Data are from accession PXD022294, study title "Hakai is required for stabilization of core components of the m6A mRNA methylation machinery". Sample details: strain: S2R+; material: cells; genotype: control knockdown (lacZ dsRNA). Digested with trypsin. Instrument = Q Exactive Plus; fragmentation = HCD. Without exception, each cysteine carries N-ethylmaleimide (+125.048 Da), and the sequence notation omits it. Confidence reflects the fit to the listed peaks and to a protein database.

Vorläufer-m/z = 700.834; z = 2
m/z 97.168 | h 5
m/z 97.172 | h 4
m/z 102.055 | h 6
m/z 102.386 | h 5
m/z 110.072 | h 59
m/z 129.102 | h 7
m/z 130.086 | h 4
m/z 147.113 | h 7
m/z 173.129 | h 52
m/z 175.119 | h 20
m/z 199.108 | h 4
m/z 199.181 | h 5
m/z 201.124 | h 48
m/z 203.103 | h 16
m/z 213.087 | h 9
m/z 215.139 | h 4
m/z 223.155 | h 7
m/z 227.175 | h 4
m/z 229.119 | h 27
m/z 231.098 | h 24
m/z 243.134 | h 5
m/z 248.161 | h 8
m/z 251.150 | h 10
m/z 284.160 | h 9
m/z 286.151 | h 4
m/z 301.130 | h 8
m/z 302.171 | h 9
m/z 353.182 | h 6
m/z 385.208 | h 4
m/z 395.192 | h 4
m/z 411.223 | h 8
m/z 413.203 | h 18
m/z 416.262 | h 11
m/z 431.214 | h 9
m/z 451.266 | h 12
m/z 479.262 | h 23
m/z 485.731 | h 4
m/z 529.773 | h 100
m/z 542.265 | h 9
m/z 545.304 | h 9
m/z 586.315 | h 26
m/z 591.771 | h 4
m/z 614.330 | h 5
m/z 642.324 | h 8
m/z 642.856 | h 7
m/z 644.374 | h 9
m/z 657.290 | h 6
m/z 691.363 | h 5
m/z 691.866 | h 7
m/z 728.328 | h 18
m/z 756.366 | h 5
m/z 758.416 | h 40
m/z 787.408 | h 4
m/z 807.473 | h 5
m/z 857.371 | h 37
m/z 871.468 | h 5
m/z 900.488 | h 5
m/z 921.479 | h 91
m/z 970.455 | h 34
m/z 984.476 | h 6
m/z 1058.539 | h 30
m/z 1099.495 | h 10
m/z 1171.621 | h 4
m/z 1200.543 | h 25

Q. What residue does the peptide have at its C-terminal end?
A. The residue is lysine (K).

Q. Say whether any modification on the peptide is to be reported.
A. No, none.

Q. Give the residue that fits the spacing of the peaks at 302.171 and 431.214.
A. A gap of 129.043 fits glutamate (E), residue mass 129.043.

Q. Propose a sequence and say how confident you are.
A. SLTEIEADMYTK (prob. 99%)

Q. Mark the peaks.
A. 147.113 is y(1), 248.161 is y(2), 411.223 is y(3), 542.265 is y(4), 657.290 is y(5), 728.328 is y(6), 857.371 is y(7), 970.455 is y(8), 485.731 is y(8)^2, 1099.495 is y(9), 1200.543 is y(10), 201.124 is b(2), 302.171 is b(3), 431.214 is b(4), 129.102 is y(1)-H2O, 130.086 is y(1)-NH3, 591.771 is y(10)-H2O^2, 284.160 is b(3)-H2O, 413.203 is b(4)-H2O, 173.129 is a(2), 102.055 is imm E
Probably co-isolated: DLLHYNVEIQR (2+, m/z 700.37): 175.119 is y(1), 229.119 is b(2), 416.262 is y(3), 479.262 is b(4), 545.304 is y(4), 642.324 is b(5), 644.374 is y(5), 756.366 is b(6), 758.416 is y(6), 921.479 is y(7), 984.476 is b(8), 1058.539 is y(8), 1171.621 is y(9)